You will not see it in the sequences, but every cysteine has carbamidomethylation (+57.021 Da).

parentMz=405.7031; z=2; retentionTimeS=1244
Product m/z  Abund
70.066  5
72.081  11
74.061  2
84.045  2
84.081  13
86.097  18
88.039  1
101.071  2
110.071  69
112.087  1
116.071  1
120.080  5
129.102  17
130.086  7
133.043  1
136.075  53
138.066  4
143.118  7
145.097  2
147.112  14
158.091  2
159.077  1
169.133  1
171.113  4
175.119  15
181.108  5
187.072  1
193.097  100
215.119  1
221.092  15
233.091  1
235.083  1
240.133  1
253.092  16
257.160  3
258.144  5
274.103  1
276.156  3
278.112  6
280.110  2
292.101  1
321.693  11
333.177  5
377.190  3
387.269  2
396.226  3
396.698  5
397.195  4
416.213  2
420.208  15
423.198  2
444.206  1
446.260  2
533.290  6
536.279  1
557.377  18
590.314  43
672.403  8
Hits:
* GYGLSGEK, 99%
Intensity explained: 63% | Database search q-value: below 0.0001 | Protein: Cytoplasmic aconitate hydratase (A0A7M7TAC9) | Protein positions: 404-411 | Organism: Nasonia vitripennis | Neutral mass: 809.392 Da | Stretches of unproven order: none
Peak labels:
mz,ion
193.097,a2
136.075,Imm-Y
590.314,y6
86.097,Imm-L/I
129.102,y1-H2O
420.208,y4
221.092,b2
147.112,y1
84.081,Imm-K-NH3
130.086,y1-NH3
143.118,internal GL-CO
278.112,b3
533.290,y5
333.177,y3
258.144,y2-H2O
396.698,precursor-H2O++
171.113,internal GL
397.195,precursor-NH3++
377.190,y7++
276.156,y2
84.045,Imm-E-H2O
274.103,internal SGE
159.077,internal GE-CO
187.072,internal GE
Likely interfering peptide: HDGLIVR (2+), giving y1 175.119, b2 253.092, y3 387.269, b4 423.198, b5 536.279, y5 557.377, y6 672.403

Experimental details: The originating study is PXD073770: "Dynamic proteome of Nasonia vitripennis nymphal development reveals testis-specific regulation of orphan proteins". Sample from Nasonia vitripennis. The digestion used trypsin. Source instrument: Q Exactive HF.